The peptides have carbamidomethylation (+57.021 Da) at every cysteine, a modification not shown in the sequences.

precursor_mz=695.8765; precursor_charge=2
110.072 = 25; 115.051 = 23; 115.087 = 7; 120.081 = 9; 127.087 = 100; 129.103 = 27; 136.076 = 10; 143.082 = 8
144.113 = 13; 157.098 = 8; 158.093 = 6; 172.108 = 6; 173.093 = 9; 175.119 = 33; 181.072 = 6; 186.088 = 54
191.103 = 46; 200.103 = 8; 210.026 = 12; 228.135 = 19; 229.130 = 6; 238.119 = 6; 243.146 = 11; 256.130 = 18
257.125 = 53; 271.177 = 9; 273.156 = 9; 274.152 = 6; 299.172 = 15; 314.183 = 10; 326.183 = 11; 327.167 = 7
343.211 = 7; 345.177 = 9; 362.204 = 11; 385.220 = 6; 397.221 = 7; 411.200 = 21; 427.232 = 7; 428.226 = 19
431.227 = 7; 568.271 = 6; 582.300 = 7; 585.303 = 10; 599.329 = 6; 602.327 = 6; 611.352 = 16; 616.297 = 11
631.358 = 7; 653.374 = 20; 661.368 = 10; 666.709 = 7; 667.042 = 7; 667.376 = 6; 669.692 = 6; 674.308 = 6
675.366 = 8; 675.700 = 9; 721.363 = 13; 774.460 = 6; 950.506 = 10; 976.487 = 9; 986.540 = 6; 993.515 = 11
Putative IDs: {"VGAAVTK(carb)FQVGDR": "30%", "something else": "70%"}
Measured neutral mass: 1389.738 Da
Identified fragments:
| m/z | ion |
|---|---|
| 175.119 | y1 |
| 129.103 | a2 |
| 228.135 | b3 |
| 428.226 | y4-H2O |
| 299.172 | b4 |
| 721.363 | y6 |
| 993.515 | y8 |
| 976.487 | y8-NH3 |
| 120.081 | F immonium |
| 271.177 | a4 |
| 157.098 | b2 |
| 200.103 | int(GAA) |
| 158.093 | y1-NH3 |

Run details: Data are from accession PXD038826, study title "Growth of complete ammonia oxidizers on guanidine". The specimen is from Candidatus Nitrospira inopinata. Enzyme: trypsin. The instrument in this experiment was Q Exactive HF; ions were fragmented by HCD.